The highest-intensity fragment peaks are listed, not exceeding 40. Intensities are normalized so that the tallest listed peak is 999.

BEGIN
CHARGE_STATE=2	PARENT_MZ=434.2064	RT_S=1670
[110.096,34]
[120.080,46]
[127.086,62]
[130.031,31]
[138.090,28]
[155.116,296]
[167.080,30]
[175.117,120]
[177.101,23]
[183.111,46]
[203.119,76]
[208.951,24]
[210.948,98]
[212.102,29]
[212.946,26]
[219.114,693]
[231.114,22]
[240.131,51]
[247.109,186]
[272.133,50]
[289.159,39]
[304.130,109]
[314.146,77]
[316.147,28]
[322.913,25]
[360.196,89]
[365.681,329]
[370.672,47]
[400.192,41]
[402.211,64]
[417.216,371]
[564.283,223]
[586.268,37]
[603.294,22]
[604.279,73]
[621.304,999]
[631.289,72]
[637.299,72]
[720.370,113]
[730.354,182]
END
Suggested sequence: M[Oxidation]VGFGANR - very strong
Calculated mass: 866.4069 Da | Intensity explained: 66% | Backbone bonds with an ion: 7 of 7 | Precursor neutral mass: 866.398 Da | Order taken from the database: none
Marked peaks:
- 175.117: y1
- 289.159: y2
- 360.196: y3
- 417.216: y4
- 564.283: y5
- 621.304: y6
- 720.370: y7
- 247.109: b2
- 304.130: b3
- 272.133: y2-NH3
- 400.192: y4-NH3
- 604.279: y6-NH3
- 183.111: b2-CH4SO
- 240.131: b3-CH4SO
- 219.114: a2
- 402.211: precursor-CH4SO++
- 120.080: immonium F

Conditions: The biological source of the sample is Homo sapiens. Protein digestion was performed with trypsin. Fragmentation: HCD.